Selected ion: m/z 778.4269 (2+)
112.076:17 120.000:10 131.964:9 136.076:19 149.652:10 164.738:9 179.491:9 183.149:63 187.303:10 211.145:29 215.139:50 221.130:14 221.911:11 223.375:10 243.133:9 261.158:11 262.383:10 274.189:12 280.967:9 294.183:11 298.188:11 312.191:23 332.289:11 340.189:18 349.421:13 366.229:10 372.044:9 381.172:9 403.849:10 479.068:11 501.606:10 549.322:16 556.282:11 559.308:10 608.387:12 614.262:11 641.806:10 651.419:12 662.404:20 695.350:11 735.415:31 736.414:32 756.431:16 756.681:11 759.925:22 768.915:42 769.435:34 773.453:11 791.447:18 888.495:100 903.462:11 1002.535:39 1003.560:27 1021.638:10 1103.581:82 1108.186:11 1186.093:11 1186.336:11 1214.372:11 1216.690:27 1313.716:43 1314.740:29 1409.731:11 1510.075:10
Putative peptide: ELPLTNPELFQRV - 0.99
Modified residues: none
Chemical formula: C71H114N18O21
Calculated mass: 1554.8406 Da
Explained intensity: 40%
Protein: 26S proteasome regulatory subunit 10B (PSMC6, P62333)
Identified fragments:
* 274.19 = y2
* 549.32 = y4
* 662.40 = y5
* 791.45 = y6
* 888.50 = y7
* 1002.54 = y8
* 1103.58 = y9
* 1216.69 = y10
* 1313.72 = y11
* 243.13 = b2
* 340.19 = b3
* 215.14 = a2
* 312.19 = a3
* 769.44 = p-H2O(2+)

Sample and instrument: The sample was obtained from Homo sapiens. Recorded for this sample: material: peripheral blood mononuclear cells; clinical group: acute myeloid leukemia; extract: HLA-bound peptides (immunoprecipitation). The peptides were not produced by a protease digestion step. The fragments were produced by HCD.